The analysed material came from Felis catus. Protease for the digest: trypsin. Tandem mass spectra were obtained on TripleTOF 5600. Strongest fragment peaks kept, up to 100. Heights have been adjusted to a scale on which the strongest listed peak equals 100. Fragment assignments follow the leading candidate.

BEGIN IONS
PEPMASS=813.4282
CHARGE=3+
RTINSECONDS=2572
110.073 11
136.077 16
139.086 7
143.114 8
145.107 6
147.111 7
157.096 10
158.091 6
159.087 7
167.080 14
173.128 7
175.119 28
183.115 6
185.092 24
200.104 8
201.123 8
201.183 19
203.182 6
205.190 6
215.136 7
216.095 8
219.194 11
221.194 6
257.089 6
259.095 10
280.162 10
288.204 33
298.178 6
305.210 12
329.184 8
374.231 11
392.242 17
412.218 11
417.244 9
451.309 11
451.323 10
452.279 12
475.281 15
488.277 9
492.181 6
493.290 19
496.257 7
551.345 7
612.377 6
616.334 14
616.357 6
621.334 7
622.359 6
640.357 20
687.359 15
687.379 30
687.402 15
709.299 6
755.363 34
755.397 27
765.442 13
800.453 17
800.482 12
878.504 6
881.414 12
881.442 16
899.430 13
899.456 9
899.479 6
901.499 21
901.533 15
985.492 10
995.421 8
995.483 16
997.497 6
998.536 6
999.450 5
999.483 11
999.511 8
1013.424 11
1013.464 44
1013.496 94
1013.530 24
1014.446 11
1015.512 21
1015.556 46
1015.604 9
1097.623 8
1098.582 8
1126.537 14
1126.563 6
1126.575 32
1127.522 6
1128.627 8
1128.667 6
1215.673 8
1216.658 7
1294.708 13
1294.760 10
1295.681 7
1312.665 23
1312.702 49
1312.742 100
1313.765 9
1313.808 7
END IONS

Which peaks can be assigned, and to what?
[(157.096, "internal PS-CO"), (158.091, "y1-NH3"), (167.080, "internal PS-H2O"), (173.128, "internal SI-CO"), (175.119, "y1"), (185.092, "internal PS"), (200.104, "internal AQ"), (201.123, "internal SI"), (215.136, "internal TL"), (216.095, "internal NT"), (288.204, "y2"), (305.210, "tag ion"), (392.242, "b1"), (412.218, "internal SNIP"), (417.244, "y3"), (475.281, "b2-H2O"), (488.277, "y4"), (493.290, "b2"), (612.377, "a3"), (616.334, "y5"), (622.359, "b3-H2O"), (640.357, "b3"), (687.379, "y6"), (755.397, "b4"), (800.453, "y7"), (881.442, "b6-H2O"), (899.430, "b6"), (901.499, "y8"), (995.483, "b7-H2O"), (998.536, "y9-NH3"), (1013.496, "b7"), (1015.512, "y19-NH3++"), (1015.556, "y9"), (1126.563, "b8"), (1128.627, "y10"), (1215.673, "y11"), (1294.708, "y12-H2O"), (1295.681, "y12-NH3"), (1312.702, "y12")]

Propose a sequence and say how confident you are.
(itraq8)-STFDGSNIPSINTLAQAEIR
Match probability: 0.99
Runners-up: none